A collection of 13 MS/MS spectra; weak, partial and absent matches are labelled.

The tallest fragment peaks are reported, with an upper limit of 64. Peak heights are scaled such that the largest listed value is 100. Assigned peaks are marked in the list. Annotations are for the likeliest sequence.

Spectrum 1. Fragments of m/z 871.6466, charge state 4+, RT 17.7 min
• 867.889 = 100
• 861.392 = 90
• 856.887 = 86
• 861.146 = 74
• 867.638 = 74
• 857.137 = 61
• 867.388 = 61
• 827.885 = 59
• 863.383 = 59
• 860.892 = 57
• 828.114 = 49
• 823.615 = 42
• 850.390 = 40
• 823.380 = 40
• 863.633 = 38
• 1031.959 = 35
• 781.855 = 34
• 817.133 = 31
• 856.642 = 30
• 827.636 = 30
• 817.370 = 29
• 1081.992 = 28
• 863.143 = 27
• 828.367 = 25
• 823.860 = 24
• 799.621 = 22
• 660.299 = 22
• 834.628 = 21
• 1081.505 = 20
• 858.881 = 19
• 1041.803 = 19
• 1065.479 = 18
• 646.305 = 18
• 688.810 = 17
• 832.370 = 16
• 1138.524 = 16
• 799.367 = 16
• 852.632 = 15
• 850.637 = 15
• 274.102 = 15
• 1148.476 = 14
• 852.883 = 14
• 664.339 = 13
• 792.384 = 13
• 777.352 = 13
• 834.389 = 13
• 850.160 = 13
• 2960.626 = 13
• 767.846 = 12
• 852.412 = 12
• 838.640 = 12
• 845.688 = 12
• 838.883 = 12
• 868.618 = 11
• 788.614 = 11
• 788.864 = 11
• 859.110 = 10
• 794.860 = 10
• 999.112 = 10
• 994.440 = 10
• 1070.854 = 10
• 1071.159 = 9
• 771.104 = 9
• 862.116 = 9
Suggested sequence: no reliable match

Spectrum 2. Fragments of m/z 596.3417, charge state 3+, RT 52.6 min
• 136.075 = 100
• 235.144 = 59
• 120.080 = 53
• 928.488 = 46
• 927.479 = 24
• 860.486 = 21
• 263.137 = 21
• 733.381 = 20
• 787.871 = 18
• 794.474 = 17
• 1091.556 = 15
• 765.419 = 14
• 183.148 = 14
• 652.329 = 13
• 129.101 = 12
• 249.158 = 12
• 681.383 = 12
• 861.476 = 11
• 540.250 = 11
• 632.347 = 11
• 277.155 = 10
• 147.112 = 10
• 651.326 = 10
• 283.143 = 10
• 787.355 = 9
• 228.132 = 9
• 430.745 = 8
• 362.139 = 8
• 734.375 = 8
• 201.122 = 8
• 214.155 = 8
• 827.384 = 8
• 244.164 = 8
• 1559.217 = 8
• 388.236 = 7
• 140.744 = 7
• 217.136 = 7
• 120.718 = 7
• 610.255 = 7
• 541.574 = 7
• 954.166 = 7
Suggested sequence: no peptide assigned

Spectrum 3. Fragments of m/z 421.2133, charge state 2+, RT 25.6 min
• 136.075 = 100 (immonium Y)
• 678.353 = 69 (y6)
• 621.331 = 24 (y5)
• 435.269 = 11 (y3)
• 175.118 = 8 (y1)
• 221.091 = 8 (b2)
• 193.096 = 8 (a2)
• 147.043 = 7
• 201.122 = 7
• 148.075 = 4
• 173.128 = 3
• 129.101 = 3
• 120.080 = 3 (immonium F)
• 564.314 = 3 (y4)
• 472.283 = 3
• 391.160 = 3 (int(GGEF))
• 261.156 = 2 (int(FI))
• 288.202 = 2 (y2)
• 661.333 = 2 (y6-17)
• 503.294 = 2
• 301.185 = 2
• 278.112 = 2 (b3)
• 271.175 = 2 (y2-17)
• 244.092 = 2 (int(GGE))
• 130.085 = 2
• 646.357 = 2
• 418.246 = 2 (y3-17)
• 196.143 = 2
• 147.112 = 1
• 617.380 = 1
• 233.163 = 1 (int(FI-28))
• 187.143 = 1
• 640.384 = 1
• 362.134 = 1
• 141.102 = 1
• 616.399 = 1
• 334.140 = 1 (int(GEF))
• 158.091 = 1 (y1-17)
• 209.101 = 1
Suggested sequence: YGGEFIR [98%]
Mass error: -1.1 ppm

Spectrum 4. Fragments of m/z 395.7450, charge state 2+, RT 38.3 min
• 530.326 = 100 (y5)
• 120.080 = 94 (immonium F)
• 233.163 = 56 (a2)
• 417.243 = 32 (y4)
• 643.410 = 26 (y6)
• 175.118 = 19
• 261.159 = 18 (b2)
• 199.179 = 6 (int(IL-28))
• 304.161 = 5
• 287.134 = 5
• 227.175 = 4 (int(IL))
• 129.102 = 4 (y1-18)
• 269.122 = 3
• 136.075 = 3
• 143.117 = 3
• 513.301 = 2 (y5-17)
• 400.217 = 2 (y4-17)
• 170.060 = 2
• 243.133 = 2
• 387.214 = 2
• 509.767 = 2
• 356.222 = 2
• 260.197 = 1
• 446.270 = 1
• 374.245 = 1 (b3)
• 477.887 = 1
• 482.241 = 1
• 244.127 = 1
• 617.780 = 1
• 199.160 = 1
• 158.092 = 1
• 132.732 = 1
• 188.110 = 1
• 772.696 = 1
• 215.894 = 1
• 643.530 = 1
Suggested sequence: FILNGVK [55%]

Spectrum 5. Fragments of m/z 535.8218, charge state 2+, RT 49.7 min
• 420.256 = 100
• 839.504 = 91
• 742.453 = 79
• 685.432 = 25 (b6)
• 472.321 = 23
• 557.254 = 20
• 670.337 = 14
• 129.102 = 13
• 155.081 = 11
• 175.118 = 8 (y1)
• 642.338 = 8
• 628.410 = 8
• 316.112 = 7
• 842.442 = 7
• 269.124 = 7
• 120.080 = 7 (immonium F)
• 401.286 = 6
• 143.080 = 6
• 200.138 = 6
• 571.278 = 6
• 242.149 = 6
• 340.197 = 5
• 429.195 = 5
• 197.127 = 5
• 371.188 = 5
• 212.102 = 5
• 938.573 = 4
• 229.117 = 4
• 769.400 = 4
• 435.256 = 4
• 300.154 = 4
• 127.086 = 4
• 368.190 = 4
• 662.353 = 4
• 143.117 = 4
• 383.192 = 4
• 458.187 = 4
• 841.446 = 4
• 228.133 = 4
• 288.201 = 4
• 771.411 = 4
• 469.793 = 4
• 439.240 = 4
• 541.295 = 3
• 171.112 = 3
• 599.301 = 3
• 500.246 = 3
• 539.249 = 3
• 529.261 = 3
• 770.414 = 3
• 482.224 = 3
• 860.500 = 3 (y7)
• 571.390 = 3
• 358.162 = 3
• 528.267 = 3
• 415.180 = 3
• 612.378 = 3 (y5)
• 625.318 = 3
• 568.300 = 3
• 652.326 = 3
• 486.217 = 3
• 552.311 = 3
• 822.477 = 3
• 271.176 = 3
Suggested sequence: LPTFLLPNR [30%]; alternatively ALEWLGLIR [10%]
Another sequence also explains some of the peaks.

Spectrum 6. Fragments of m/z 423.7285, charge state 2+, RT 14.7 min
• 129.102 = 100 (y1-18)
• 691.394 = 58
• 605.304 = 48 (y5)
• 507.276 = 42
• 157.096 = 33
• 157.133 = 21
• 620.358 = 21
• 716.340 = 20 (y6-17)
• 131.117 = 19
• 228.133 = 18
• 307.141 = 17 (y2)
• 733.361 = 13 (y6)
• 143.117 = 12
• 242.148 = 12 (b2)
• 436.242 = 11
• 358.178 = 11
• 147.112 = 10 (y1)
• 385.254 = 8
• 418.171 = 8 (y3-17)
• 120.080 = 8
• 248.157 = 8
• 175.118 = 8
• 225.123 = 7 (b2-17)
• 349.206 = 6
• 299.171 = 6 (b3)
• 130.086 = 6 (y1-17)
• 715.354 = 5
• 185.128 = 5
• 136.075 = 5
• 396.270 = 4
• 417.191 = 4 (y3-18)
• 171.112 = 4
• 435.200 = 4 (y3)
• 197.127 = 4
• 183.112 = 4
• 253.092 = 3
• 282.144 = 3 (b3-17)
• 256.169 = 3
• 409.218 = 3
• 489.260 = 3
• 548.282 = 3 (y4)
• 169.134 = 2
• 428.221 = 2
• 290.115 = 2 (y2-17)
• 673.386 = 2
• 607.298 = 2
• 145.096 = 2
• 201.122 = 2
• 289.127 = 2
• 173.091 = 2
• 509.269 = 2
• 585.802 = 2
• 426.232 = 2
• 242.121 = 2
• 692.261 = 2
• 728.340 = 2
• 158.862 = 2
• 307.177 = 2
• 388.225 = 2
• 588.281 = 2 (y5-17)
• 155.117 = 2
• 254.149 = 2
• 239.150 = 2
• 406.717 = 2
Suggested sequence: IQGLQC(+57.02)K [98%]
Mass error: -0.6 ppm

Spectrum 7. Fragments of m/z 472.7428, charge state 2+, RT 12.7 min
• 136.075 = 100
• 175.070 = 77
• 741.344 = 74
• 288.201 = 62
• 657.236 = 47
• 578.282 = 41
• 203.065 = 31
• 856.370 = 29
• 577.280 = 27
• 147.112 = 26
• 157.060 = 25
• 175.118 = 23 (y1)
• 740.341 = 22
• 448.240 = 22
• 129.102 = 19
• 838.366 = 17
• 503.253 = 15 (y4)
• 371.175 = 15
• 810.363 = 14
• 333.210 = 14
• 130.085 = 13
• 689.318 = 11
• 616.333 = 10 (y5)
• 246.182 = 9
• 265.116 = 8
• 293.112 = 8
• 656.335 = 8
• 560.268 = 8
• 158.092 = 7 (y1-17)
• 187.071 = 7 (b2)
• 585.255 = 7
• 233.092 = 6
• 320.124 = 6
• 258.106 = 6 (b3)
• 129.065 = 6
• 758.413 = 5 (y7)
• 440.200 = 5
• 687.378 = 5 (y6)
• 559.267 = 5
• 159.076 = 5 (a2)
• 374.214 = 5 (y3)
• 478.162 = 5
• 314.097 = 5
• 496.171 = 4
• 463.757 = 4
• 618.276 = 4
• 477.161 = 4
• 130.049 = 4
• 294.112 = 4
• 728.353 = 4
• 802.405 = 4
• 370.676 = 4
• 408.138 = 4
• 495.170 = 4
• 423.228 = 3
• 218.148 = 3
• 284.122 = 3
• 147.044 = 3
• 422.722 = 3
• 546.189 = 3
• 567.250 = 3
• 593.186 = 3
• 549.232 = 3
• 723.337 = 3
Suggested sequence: ADAAIEAQR [85%]
Mass error: -1.3 ppm

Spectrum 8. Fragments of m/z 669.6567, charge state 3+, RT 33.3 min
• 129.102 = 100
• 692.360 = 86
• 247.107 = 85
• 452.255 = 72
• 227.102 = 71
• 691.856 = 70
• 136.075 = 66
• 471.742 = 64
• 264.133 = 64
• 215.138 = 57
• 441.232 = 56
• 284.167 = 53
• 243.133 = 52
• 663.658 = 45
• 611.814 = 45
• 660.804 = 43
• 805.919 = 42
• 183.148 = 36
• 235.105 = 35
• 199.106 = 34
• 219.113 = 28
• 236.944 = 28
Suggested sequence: not identified

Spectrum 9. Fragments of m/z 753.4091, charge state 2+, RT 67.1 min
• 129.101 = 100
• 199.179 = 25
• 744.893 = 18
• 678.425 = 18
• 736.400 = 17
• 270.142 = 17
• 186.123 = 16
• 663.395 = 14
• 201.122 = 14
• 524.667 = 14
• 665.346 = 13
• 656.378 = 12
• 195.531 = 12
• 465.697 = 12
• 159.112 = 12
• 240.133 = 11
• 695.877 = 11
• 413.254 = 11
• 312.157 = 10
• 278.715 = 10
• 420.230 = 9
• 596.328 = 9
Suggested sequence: unassigned

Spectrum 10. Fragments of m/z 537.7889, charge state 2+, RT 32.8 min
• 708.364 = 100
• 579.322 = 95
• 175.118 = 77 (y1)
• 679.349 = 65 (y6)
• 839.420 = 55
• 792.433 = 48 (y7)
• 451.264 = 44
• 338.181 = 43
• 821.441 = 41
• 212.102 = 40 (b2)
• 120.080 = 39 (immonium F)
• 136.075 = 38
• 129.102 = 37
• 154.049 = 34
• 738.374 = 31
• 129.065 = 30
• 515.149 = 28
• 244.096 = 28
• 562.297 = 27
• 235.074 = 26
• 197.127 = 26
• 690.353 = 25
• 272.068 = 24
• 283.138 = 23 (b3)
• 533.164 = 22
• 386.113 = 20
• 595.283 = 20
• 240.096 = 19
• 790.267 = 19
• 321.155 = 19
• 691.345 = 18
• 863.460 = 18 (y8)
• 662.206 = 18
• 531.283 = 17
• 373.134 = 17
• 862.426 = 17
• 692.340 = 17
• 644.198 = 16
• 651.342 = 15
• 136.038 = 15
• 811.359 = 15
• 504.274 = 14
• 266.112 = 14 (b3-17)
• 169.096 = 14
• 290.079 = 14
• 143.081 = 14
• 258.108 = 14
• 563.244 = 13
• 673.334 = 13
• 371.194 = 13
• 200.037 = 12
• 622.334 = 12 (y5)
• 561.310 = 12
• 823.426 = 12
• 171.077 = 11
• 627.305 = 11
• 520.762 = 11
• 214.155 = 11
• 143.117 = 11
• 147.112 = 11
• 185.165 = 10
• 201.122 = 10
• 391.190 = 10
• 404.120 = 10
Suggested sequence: NPALGSFVNR [85%]
Mass error: +1.4 ppm

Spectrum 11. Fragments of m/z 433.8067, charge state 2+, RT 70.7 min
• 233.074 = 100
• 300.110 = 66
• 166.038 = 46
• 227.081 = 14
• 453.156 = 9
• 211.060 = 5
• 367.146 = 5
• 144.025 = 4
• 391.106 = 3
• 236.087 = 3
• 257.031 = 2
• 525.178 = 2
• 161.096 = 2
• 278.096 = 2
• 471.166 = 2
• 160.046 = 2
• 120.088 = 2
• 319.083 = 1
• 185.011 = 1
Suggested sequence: not identified

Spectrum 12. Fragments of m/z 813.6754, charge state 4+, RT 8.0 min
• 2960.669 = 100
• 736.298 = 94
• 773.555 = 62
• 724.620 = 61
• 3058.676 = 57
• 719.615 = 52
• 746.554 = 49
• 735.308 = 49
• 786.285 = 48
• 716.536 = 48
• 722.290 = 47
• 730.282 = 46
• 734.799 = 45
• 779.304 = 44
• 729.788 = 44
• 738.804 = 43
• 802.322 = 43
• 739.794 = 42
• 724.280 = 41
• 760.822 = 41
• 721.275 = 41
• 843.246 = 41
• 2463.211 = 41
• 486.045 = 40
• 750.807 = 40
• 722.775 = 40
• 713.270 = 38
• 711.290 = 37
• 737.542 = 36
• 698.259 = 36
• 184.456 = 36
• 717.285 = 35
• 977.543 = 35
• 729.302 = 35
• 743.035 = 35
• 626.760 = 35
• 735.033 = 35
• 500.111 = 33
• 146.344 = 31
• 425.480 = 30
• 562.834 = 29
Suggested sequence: unidentified

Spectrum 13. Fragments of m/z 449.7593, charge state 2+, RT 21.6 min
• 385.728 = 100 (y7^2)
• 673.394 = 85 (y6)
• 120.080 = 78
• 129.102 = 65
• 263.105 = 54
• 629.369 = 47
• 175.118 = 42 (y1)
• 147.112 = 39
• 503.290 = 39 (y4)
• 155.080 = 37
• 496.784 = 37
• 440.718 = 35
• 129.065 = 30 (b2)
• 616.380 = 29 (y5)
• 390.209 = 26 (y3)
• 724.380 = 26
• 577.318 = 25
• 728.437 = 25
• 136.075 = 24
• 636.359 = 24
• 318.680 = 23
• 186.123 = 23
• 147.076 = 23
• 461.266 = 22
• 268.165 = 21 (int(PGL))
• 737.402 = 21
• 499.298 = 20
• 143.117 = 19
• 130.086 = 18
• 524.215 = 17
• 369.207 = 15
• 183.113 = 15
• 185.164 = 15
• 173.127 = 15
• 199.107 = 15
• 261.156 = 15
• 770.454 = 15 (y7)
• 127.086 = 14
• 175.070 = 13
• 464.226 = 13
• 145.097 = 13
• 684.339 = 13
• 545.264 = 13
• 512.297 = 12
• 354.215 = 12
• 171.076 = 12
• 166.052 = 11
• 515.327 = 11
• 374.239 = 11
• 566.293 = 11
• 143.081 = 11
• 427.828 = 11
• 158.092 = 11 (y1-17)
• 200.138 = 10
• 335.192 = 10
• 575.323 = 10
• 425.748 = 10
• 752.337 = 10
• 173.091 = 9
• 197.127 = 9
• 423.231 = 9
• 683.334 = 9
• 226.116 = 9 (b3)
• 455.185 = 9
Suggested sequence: GAPGLITNR [95%]
Mass error: +0.9 ppm

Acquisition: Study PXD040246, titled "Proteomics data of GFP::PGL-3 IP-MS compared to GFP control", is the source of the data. Sample organism: Caenorhabditis elegans. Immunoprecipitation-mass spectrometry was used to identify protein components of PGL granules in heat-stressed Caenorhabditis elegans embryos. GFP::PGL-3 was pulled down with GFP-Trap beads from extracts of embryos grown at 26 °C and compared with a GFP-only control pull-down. Sample details: material: embryos; treatment: heat stress (26 °C); extract: GFP-Trap immunoprecipitation. Enzymatic digestion was performed using trypsin. Instrument: Orbitrap Exploris 480; fragmentation: HCD.